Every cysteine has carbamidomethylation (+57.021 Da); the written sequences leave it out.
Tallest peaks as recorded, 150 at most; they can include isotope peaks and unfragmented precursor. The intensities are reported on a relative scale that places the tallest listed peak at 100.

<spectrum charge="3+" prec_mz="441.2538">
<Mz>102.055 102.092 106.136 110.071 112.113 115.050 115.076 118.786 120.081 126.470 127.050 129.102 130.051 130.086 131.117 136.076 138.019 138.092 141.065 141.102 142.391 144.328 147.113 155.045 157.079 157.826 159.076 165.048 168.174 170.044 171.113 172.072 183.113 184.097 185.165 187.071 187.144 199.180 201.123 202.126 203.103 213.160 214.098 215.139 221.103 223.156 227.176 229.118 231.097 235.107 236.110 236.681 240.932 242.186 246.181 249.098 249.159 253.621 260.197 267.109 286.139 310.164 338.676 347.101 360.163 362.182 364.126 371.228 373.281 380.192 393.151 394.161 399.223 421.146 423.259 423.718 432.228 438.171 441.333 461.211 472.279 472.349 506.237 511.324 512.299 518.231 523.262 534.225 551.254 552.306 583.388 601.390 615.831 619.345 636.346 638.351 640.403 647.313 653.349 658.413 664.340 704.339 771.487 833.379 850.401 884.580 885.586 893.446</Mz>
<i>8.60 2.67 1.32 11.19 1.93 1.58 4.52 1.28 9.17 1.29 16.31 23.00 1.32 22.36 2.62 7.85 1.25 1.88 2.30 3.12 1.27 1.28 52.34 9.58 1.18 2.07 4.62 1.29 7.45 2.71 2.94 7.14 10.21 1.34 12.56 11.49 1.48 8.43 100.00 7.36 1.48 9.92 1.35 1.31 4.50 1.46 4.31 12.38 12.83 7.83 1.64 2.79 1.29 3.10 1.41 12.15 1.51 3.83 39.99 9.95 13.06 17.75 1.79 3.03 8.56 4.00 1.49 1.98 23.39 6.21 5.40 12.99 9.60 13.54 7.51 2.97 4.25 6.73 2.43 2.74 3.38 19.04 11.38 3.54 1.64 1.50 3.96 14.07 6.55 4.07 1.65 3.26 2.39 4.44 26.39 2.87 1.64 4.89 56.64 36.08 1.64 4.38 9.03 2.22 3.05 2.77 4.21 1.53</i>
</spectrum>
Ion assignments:
y1 +K 147.113
y2 +L 260.197
y3 +L 373.281
y3^2 187.144
y4 +V 472.349
y4^2 236.681
y5 +E 601.390
y6 +G 658.413
y8 +LL 884.580
y9^2 +H 511.324
b2 +GN 172.072
b4 +EH 438.171
b5 +L 551.254
b6 +L 664.340
b8 +GE 850.401
y1-H2O 129.102
y1-NH3 130.086
y2-H2O 242.186
y6-H2O 640.403
b2-NH3 155.045
b4-NH3 421.146
b5-NH3 534.225
b6-NH3 647.313
b7-NH3 704.339
b8-NH3 833.379
a5 523.262
a6 636.346
internal GEV 286.139
internal EHL-H2O 362.182
internal EHL 380.192
internal LGEV 399.223
immonium E 102.055
immonium H 110.071
Sequence: GNEHLLGEVLLK [near certain, 99%]
Mods: none
Molecular formula: C59H100N16O18
Theoretical neutral mass: 1320.7402 Da
Precursor mass error: -0.4 ppm
Explained intensity: 44%
Bonds covered: 10 of 11
Protein match: Si:ch211-198a12.6 (si:ch211-198a12.6, B8A688)
Precursor neutral mass: 1320.740 Da
Order not fixed by the main ion series: G1-N2

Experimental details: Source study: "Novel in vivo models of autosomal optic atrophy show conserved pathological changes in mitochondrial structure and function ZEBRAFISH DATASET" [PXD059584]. Organism: Danio rerio. The study tests how loss of Opa1, the gene behind autosomal optic atrophy, affects mitochondrial proteins in vivo, using zebrafish opa1 crispant larvae. Heads of opa1 crispant and buffer-injected control larvae at about 123 hours post fertilisation were compared by label-free proteomics. The sample: material: larval heads. Protein digestion was performed with trypsin. What were the spectra measured on? Q Exactive. Multiply charged fragments may be listed at their singly charged m/z, since the data were charge-deconvoluted.